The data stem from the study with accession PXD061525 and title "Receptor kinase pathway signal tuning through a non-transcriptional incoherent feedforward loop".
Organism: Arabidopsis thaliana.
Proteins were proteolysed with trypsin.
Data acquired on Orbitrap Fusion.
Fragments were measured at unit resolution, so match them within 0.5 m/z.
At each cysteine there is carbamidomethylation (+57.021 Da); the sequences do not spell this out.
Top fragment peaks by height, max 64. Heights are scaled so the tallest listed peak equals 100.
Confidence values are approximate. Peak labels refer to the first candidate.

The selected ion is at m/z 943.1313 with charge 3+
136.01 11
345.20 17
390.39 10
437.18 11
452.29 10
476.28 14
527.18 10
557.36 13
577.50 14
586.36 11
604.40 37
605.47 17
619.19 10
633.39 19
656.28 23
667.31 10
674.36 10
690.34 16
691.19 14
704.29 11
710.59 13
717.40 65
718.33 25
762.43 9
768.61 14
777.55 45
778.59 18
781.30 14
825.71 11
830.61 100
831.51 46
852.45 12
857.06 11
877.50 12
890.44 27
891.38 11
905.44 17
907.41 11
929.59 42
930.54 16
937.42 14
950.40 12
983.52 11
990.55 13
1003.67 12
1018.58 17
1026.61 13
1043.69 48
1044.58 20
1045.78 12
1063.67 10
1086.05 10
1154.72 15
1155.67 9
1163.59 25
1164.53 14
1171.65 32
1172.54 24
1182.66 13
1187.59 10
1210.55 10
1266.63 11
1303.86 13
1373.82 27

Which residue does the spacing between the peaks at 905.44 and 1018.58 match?
A residue mass of 113.08, that of leucine or isoleucine (L/I), matches the observed gap of 113.14.

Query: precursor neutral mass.
Neutral mass: 2826.372 Da; formula: (m/z − 1.00728) × 3.

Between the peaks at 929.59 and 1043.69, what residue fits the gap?
The peaks are 114.10 apart, matching asparagine (N) with residue mass 114.04.

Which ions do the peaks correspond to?
830.61: y_7+; 717.40: y_6+; 1043.69: y_9+; 831.51: y_7+ iso1; 929.59: y_8+; 604.40: y_5+; 1171.65: y_10+; 1373.82: y_12+; 718.33: y_6+ iso1; 1172.54: y_10+ iso1; 1044.58: y_9+ iso1; 1018.58: b_10+; 905.44: b_9+; 345.20: y_3+; 605.47: y_5+ iso1; 930.54: y_8+ iso1; 1154.72: y_10-NH3+; 476.28: y_4+; 937.42: p-H2O+++; 1026.61: y_9-NH3+; 990.55: a_10+ or b_19-H2O++; 557.36: b_6-H2O+; 877.50: a_9+; 136.01: immonium Y; 586.36: y_5-H2O+ or y_10++; 674.36: b_7+; 1155.67: y_10-NH3+ iso1

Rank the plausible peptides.
ALSESSVACITGDYAMQNVILQMGLR (almost certain)

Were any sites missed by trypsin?
None.

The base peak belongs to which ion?
m/z 830.61 is y_7+: the last 7 residues (ILQMGLR), charge 1+.